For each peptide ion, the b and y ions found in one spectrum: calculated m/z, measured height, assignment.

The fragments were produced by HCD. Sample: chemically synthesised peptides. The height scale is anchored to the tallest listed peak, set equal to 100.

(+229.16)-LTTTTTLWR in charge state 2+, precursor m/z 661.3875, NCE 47
175.119, int 100 [y1+]
343.254, int 45 [b1+]
361.198, int 16 [y2+]
444.302, int 32 [b2+]
474.282, int 8 [y3+]
545.350, int 28 [b3+]
575.330, int 7 [y4+]
646.397, int 27 [b4+]
676.378, int 5 [y5+]
747.445, int 20 [b5+]
777.425, int 3 [y6+]
848.493, int 9 [b6+]
878.473, int 3 [y7+]
979.521, int 5 [y8+]

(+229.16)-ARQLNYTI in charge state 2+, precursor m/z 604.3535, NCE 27
132.102, int 4 [y1+]
233.150, int 22 [y2+]
301.207, int 1 [b1+]
349.729, int 2 [b4++]
396.213, int 2 [y3+]
406.751, int 15 [b5++]
457.308, int 2 [b2+]
488.282, int 41 [b6++]
538.806, int 100 [b7++]
585.367, int 3 [b3+]
698.451, int 3 [b4+]
812.494, int 6 [b5+]
975.557, int 8 [b6+]
1076.605, int 3 [b7+]

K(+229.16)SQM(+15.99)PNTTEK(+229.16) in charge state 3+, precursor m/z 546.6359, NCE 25
287.182, int 2 [b3++]
360.699, int 60 [b4++]
376.276, int 14 [y1+]
445.297, int 14 [b2+]
459.758, int 100 [y6++]
466.247, int 8 [b6++]
505.318, int 28 [y2+]
516.771, int 18 [b7++]
533.276, int 15 [y7++]
567.295, int 5 [b8++]
573.356, int 41 [b3+]
606.366, int 36 [y3+]
631.816, int 3 [b9++]
707.414, int 27 [y4+]
720.391, int 85 [b4+]
821.457, int 7 [y5+]
918.509, int 53 [y6+]
931.487, int 2 [b6+]

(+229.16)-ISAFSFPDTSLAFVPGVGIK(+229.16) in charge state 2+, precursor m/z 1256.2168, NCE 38
343.254, int 18 [b1+]
376.276, int 30 [y1+]
430.286, int 16 [b2+]
489.360, int 6 [y2+]
501.323, int 25 [b3+]
546.381, int 27 [y3+]
645.450, int 6 [y4+]
648.392, int 27 [b4+]
702.471, int 5 [y5+]
735.424, int 36 [b5+]
799.524, int 100 [y6+]
882.492, int 29 [b6+]
898.592, int 11 [y7+]
1045.661, int 4 [y8+]
1094.572, int 10 [b8+]
1116.698, int 4 [y9+]
1195.620, int 2 [b9+]
1229.782, int 1 [y10+]
1282.652, int 4 [b10+]
1395.736, int 4 [b11+]
1417.862, int 2 [y12+]
1466.773, int 6 [b12+]
1613.841, int 4 [b13+]
1629.941, int 2 [y14+]
1712.910, int 2 [b14+]

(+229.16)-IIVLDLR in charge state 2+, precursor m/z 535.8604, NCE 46
175.119, int 44 [y1+]
288.203, int 100 [y2+]
343.254, int 35 [b1+]
403.230, int 1 [y3+]
456.338, int 30 [b2+]
555.407, int 19 [b3+]
615.382, int 2 [y5+]
668.491, int 4 [b4+]
728.466, int 3 [y6+]
783.518, int 10 [b5+]

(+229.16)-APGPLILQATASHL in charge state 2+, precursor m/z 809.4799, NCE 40
132.102, int 1 [y1+]
269.161, int 74 [y2+]
301.207, int 80 [b1+]
356.193, int 26 [y3+]
398.260, int 5 [b2+]
427.230, int 8 [y4+]
455.282, int 30 [b3+]
528.278, int 7 [y5+]
552.334, int 1 [b4+]
599.315, int 4 [y6+]
665.418, int 100 [b5+]
727.373, int 3 [y7+]
778.502, int 80 [b6+]
840.457, int 5 [y8+]
891.586, int 33 [b7+]
953.541, int 2 [y9+]
1019.645, int 12 [b8+]
1090.682, int 8 [b9+]
1191.730, int 4 [b10+]
1262.767, int 2 [b11+]
1317.753, int 3 [y13+]